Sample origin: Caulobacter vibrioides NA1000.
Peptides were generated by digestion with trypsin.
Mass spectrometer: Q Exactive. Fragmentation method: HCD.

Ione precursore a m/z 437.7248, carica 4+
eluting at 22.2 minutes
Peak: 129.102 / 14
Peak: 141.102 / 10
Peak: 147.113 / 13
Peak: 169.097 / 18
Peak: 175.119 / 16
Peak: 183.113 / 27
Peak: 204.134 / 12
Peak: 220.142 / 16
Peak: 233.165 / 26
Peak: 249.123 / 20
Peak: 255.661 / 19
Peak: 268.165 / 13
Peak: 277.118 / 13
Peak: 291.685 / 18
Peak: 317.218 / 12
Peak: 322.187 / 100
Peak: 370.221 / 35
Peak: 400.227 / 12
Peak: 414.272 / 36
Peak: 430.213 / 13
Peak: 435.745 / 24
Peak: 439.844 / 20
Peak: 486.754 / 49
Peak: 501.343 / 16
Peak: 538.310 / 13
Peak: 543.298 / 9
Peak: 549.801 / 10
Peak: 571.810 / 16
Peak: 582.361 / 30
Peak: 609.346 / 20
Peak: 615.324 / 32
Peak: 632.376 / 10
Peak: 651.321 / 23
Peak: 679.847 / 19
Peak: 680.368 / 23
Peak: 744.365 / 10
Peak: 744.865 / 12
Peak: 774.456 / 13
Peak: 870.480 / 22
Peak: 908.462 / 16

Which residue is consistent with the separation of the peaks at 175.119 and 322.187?
A gap of 147.068 fits phenylalanine (F), residue mass 147.068.

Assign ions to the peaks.
- y1, 175.119
- a2, 233.165
- y2, 322.187
- y6²⁺, 430.213
- y7²⁺, 486.754
- y8²⁺, 543.298
- y9²⁺, 571.810
- y10²⁺, 615.324
- y11²⁺, 679.847
- y12²⁺, 744.365
- y12²⁺ 13C, 744.865

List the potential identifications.
LFEESGIIERHDFR
Match probability: 0.99
Other possibilities: none in contention

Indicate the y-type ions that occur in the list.
y1, y2, y6, y7, y8, y9, y10, y11 and y12.

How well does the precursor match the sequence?
Compared with the calculated m/z (437.7245), the error amounts to +0.7 ppm.